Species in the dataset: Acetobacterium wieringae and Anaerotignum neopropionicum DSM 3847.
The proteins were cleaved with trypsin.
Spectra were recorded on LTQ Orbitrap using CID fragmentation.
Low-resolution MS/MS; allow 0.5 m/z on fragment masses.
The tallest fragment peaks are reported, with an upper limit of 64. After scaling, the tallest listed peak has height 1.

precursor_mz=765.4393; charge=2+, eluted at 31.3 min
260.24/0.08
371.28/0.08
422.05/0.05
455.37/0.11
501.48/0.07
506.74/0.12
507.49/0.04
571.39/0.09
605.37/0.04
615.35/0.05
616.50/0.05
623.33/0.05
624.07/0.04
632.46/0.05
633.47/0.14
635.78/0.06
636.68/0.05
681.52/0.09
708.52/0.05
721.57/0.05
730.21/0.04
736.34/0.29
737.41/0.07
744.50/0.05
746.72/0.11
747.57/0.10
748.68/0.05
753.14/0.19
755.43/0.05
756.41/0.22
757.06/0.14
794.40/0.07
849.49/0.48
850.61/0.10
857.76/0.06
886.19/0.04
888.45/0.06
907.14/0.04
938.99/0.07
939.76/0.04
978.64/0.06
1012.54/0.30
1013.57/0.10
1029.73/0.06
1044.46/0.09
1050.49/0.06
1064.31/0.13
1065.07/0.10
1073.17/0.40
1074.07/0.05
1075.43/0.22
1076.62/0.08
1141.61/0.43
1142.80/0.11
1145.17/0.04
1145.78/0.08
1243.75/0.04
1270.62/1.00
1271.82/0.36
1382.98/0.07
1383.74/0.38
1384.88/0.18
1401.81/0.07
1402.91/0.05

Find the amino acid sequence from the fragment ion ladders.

The precursor at m/z 765.4393, charge 2+, has a neutral mass of 1528.864 Da.

y ions read from the C-terminal end; the starting point is water plus a proton (19.018):
y2 260.24: +241.22 = a gap (could be K/Q + L/I, in either order)
y? 794.40: +534.16 = a gap (residues unknown)
y? 978.64: +184.24 = a gap (could be A + L/I, or P + S, in either order)
y? 1075.43: +96.79 = P
Step from the final y ion to the whole peptide (MH+): 454.44 = a gap (residues unknown)

Beginning at a proton (1.007), read the b ions from the N-terminus:
b? 455.37: +454.36 = a gap (residues unknown)
b? 623.33: +167.96 = a gap (could be A + P, in either order)
b? 736.34: +113.01 = L/I
b? 849.49: +113.15 = L/I
b? 1012.54: +163.05 = Y
b? 1141.61: +129.07 = E
b? 1270.62: +129.01 = E
b? 1383.74: +113.12 = L/I
What is left from the last b ion to MH+ less water: 128.12 = K/Q

Between the cleavages of b 623.33 and y 978.64, by the precursor mass: 71.09 = A

These steps get as far as <gap 454.36>PALLYEEL(K/Q), leaving the gaps open. I and L are not distinguished.

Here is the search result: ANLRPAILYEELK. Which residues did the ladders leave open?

454.36 = ANLR (calculated 454.265)
Calculated mass 1528.861 Da; observed 1528.864 Da.

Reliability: 99%
Fragment ions: 260.24: y2 +LK; 794.40: y6; 978.64: y8 +AI; 1075.43: y9 +P; 455.37: b4; 623.33: b6 +PA; 736.34: b7 +I; 849.49: b8 +L; 1012.54: b9 +Y; 506.74: b9^2+; 1141.61: b10 +E; 571.39: b10^2+; 1270.62: b11 +E; 1383.74: b12 +L; 371.28: y3-H2O; 605.37: b6-H2O; 756.41: parent-H2O^2+; 737.41: b7 M+1; 850.61: b8 M+1; 1013.57: b9 M+1; 1076.62: y9 M+1; 1142.80: b10 M+1; 1271.82: b11 M+1; 1384.88: b12 M+1